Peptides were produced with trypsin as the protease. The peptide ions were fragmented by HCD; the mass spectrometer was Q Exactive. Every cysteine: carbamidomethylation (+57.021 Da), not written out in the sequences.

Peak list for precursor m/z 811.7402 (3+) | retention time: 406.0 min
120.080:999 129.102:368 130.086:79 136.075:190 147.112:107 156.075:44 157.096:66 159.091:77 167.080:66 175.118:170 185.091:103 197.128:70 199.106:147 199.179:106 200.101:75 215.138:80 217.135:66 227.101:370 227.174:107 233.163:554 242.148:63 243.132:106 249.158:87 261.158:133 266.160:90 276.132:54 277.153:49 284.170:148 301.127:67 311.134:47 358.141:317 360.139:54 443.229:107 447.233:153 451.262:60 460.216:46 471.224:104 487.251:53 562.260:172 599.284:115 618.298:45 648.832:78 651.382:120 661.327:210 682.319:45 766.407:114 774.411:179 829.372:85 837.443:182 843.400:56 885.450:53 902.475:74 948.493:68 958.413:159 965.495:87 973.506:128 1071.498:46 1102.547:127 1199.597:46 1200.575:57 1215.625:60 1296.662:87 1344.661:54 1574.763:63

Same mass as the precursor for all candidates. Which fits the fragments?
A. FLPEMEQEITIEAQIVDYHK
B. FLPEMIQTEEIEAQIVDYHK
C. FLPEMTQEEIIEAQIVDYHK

Answer: B

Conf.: 99%
Ions assigned: 147.112 (y1) | 284.170 (y2) | 447.233 (y3) | 562.260 (y4) | 661.327 (y5) | 774.411 (y6) | 902.475 (y7) | 973.506 (y8) | 1102.547 (y9) | 1215.625 (y10) | 1344.661 (y11) | 1574.763 (y13) | 261.158 (b2) | 487.251 (b4) | 618.298 (b5) | 129.102 (y1-18) | 130.086 (y1-17) | 266.160 (y2-18) | 885.450 (y7-17) | 443.229 (y7-17(2+)) | 843.400 (y14-17(2+)) | 233.163 (a2) | 199.106 (int. PE-28) | 200.101 (int. AQ) | 215.138 (int. EI-28) | 227.101 (int. PE) | 242.148 (int. IQ) | 243.132 (int. EI) | 301.127 (int. YH) | 358.141 (int. PEM) | 360.139 (int. TEE) | 471.224 (int. LPEM) | 599.284 (int. PEMIQ) | 120.080 (imm(F)) | 136.075 (imm(Y))